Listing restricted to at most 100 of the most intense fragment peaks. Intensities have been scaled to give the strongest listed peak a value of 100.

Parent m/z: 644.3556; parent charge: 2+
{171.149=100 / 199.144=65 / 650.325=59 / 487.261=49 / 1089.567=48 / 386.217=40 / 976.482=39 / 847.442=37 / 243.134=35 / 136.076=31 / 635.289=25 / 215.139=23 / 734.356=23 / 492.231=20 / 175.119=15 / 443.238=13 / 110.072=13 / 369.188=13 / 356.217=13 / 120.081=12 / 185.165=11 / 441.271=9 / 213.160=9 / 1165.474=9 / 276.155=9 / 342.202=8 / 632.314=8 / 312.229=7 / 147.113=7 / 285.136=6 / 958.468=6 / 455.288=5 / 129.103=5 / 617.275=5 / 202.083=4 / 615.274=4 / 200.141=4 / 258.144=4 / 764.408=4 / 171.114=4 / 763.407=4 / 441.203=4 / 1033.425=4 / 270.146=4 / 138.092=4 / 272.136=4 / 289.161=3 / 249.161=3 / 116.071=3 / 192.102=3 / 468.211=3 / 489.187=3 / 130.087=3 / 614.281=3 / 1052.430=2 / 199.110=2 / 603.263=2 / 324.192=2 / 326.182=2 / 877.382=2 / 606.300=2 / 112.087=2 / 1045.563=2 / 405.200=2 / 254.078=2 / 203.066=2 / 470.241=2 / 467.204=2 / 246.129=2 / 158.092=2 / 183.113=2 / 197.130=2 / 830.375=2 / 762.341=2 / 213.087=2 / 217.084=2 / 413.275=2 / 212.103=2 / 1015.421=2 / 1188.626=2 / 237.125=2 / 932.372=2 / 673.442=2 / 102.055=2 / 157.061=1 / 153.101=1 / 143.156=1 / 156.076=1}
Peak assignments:
- a2, 171.149
- b2, 199.144
- y9, 1089.567
- y8, 976.482
- y7, 847.442
- IE internal, 243.134
- y5, 635.289
- IE-CO internal, 215.139
- y6, 734.356
- y4, 492.231
- IEL internal, 356.217
- VI-CO internal, 185.165
- b4, 441.271
- VI internal, 213.160
- y2, 276.155
- VIE internal, 342.202
- b3, 312.229
- y1, 147.113
- y8-H2O, 958.468
- VIEL internal, 455.288
- y1-H2O, 129.103
- y5-H2O, 617.275
- y2-H2O, 258.144
- y1-NH3, 130.087
- VIE-H2O internal, 324.192
- y3, 405.200
- SE internal, 217.084
- a4, 413.275
- y10, 1188.626
- imm. E, 102.055
Sequences that fit:
1. VVIELVE[Methyl]SEEK [90%]
PTMs: methylation on E7
Error: -0.2 ppm
Matched intensity: 58%
Protein's organism: Bacillus subtilis
Measured neutral mass: 1286.697 Da

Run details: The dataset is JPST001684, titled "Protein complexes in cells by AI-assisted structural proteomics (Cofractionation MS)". The sample comes from Bacillus subtilis subsp. subtilis str. 168. The sample: strain: 168. Enzyme used for proteolysis: trypsin. Measured on Q Exactive.